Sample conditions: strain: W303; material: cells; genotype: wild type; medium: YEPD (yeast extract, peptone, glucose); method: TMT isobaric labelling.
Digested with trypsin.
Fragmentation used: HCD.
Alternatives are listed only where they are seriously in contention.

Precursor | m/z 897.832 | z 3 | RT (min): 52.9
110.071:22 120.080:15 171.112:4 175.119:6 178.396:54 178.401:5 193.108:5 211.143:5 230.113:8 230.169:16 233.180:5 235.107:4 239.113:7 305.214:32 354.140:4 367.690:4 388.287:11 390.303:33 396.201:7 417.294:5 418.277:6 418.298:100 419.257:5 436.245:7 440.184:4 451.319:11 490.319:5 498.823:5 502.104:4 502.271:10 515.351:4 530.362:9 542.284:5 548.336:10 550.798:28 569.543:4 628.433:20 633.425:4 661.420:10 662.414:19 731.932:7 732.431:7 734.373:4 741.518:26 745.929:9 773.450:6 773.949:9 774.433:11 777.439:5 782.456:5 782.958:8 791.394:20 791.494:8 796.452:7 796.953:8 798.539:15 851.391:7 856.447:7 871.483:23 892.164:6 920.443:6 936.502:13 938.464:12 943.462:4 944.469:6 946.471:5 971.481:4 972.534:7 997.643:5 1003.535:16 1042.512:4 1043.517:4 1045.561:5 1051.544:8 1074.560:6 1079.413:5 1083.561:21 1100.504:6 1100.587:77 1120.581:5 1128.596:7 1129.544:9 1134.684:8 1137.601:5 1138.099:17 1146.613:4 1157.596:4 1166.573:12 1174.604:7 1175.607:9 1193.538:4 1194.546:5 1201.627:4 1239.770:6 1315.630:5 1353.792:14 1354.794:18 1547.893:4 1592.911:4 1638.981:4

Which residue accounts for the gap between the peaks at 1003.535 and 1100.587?
With a residue mass of 97.053, proline (P) matches the gap of 97.052.

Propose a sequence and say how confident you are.
[+304.2071]-IPLLGPTLEDHTPPEDK[+304.2071]PN
Certainty: 0.99

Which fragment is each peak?
* 110.071 = immonium H
* 171.112 = internal-LG
* 211.143 = internal-PL
* 230.113 = y2
* 239.113 = internal-HT
* 305.214 = whole tag
* 354.140 = internal-DHT
* 390.303 = a1
* 418.298 = b1
* 502.271 = y6²⁺
* 515.351 = b2
* 530.362 = internal-K[+304.2071]P
* 542.284 = y7-NH3²⁺
* 548.336 = internal-DK[+304.2071]
* 550.798 = y7²⁺
* 628.433 = b3
* 662.414 = y3
* 741.518 = b4
* 745.929 = b11²⁺
* 774.433 = internal-PEDK[+304.2071]
* 777.439 = y4
* 796.452 = b12²⁺
* 796.953 = b12²⁺+i
* 798.539 = b5
* 871.483 = internal-PPEDK[+304.2071]
* 938.464 = y14-H2O²⁺
* 1003.535 = y6
* 1083.561 = y7-NH3
* 1100.587 = y7
* 1128.596 = y18-H2O²⁺
* 1137.601 = y18²⁺
* 1201.627 = y8
* 1353.792 = b10
* 1354.794 = b10+i